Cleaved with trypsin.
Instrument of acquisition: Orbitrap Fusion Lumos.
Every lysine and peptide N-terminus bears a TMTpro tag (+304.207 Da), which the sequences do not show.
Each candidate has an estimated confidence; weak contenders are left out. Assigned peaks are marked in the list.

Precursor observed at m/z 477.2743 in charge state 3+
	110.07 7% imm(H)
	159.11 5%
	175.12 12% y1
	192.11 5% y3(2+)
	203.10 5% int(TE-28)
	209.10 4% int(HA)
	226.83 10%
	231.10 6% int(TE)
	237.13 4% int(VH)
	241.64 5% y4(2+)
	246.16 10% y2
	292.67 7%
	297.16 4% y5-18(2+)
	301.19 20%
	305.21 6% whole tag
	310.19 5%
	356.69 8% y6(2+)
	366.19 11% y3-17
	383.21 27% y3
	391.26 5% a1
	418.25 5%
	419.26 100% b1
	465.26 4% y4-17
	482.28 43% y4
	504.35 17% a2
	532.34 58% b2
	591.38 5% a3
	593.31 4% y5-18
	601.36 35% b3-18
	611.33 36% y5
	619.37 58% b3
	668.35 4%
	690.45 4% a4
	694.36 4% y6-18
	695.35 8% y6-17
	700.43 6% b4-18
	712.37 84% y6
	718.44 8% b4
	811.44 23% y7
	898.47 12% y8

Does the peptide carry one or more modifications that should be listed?
Negative.

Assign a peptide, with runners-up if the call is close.
NISVTEVHAR
Estimated probability: 99%
Runners-up: nothing close

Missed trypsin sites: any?
Zero missed sites.

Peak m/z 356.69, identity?
The peak at m/z 356.69 belongs to y6(2+), i.e. the last 6 residues (TEVHAR), charge 2+.

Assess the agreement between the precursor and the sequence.
Against the calculated m/z of 477.2743, the error is +0.1 ppm.